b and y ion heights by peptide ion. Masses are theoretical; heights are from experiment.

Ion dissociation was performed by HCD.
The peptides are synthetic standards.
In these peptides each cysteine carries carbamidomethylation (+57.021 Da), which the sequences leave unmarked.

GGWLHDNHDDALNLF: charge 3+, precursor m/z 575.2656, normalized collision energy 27
[
(166.09 68) (y1),
(279.17 8) (y2),
(301.13 4) (b3),
(574.23 10) (b10 2+),
(609.75 60) (b11 2+),
(666.29 32) (b12 2+),
(666.30 32) (b6),
(723.31 100) (b13 2+),
(779.86 18) (b14 2+),
(780.34 13) (b7),
(1032.43 4) (b9)
]

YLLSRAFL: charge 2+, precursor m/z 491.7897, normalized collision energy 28
[
(132.10 5) (y1),
(277.15 30) (b2),
(279.17 2) (y2),
(353.72 3) (y6 2+),
(390.24 1) (b3),
(410.26 1) (y7 2+),
(506.31 2) (y4),
(593.34 28) (y5),
(633.37 1) (b5),
(704.41 3) (b6),
(706.42 100) (y6),
(819.51 16) (y7),
(851.48 5) (b7)
]

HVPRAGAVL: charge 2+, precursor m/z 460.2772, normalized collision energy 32
[
(132.10 3) (y1),
(231.17 1) (y2),
(237.13 33) (b2),
(245.65 1) (b4 2+),
(281.17 1) (b5 2+),
(309.68 1) (b6 2+),
(345.20 3) (b7 2+),
(394.73 3) (b8 2+),
(430.27 1) (y5),
(490.29 1) (b4),
(586.37 1) (y6),
(618.35 1) (b6),
(683.42 100) (y7),
(689.38 5) (b7),
(782.49 12) (y8),
(788.45 2) (b8)
]